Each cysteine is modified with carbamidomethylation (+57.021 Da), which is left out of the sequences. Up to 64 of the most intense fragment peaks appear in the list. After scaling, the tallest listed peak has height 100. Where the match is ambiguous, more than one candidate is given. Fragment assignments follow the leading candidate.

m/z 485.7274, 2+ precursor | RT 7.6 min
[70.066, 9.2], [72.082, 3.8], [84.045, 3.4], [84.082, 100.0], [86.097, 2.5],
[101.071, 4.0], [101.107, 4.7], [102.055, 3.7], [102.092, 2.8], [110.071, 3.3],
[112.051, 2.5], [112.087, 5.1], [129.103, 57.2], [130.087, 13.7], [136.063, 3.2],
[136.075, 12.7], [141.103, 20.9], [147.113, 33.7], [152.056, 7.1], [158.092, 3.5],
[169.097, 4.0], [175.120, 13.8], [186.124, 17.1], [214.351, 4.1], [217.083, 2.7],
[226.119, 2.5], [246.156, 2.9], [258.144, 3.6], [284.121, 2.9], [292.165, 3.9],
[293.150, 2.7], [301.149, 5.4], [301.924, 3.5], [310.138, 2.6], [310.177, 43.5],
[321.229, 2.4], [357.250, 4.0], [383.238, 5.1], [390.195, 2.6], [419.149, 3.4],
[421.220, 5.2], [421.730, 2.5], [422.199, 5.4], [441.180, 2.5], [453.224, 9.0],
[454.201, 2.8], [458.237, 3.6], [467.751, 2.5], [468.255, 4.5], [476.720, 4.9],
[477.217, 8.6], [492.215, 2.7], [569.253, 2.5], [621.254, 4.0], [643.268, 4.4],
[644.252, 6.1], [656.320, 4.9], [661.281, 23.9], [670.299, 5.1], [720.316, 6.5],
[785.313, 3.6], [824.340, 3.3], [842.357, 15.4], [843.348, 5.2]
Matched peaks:
* 84.082 = imm K-NH3
* 101.107 = a1
* 129.103 = y1-H2O
* 130.087 = y1-NH3
* 136.075 = imm Y
* 147.113 = y1
* 169.097 = b2-NH3
* 186.124 = b2
* 284.121 = b3-NH3
* 292.165 = y2-H2O
* 293.150 = y2-NH3
* 301.149 = b3
* 310.177 = y2
* 476.720 = p-H2O 2+
* 477.217 = p-NH3 2+
* 569.253 = y5
* 643.268 = b7-H2O
* 644.252 = b7-NH3
* 661.281 = b7
* 670.299 = y6
* 824.340 = b8
* 842.357 = y8
Best match: KGDTSGDYK
Chance of being right: 99%
Also possible: n/a
Formula: C40H63N11O17 | Calculated monoisotopic mass: 969.4403 Da | Explained intensity: 66% | Bond coverage: 6 of 8 | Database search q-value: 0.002 | Protein: Annexin A5 (ANXA5, P08758) | Location: 301-309 | Organism: Homo sapiens | Cleavage: one end was not made by the enzyme

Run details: Sample species: Homo sapiens. Proteins were cut into peptides with trypsin. The method of fragmentation was HCD.